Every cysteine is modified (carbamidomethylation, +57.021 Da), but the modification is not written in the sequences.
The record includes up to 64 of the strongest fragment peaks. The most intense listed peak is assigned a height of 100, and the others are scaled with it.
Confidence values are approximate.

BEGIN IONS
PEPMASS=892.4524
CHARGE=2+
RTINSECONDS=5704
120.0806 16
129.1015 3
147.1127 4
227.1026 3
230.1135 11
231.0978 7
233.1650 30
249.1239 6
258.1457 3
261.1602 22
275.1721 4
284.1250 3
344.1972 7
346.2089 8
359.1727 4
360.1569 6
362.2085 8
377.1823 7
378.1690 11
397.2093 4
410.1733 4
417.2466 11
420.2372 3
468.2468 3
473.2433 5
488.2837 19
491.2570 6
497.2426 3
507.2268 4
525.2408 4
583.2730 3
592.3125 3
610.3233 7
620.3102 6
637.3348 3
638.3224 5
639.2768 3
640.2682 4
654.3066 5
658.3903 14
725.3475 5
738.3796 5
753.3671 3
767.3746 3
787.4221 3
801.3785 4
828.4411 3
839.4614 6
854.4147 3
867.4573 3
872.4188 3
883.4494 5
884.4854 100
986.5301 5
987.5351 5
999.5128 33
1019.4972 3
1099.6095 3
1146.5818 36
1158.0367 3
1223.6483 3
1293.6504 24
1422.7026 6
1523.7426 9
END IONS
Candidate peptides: {"IFTQ(deam)FFDPEGIAAAQK": "99%"}
Molecular formula: C84H122N18O25
Calculated monoisotopic mass: 1782.8829 Da
Precursor error: +4.1 ppm
Matched intensity: 80%
Backbone bonds with an ion: 12 of 15
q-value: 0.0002
Measured neutral mass: 1782.890 Da
Fragment annotation:
884.4854 → y9
1146.5818 → y11
999.5128 → y10
233.1650 → a2
1293.6504 → y12
261.1602 → b2
488.2837 → y5
120.0806 → immonium F
658.3903 → y7
417.2466 → y4
378.1690 → int(FTQ(deam))
1523.7426 → y14
346.2089 → y3
362.2085 → b3
610.3233 → a5
344.1972 → b3-H2O
231.0978 → int(TQ(deam))
360.1569 → int(FDP)
1422.7026 → y13
620.3102 → b5-H2O
249.1239 → int(FT)
473.2433 → b4-H2O
638.3224 → b5
883.4494 → precursor-H2O²⁺
147.1127 → y1
397.2093 → int(PEGI)
410.1733 → int(FFD)
275.1721 → y2
507.2268 → int(FFDP)
258.1457 → y2-NH3
227.1026 → int(PE)
767.3746 → b6-H2O
468.2468 → int(PEGIA)
867.4573 → y9-NH3
129.1015 → y1-H2O
284.1250 → int(PEG)
753.3671 → y14-H2O²⁺

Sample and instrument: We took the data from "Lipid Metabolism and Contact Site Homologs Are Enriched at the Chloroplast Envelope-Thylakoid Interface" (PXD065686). In terms of species, the sample is from Lathyrus oleraceus. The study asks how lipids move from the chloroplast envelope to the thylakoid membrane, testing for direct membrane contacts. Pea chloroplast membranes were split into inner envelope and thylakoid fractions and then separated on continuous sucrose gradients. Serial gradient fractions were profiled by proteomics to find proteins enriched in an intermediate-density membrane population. Sample details: material: chloroplast membrane fraction; extract: sucrose gradient membrane fraction, in-gel tryptic digest. The peptides come from proteins digested with trypsin. Tandem mass spectra were obtained on Orbitrap Eclipse.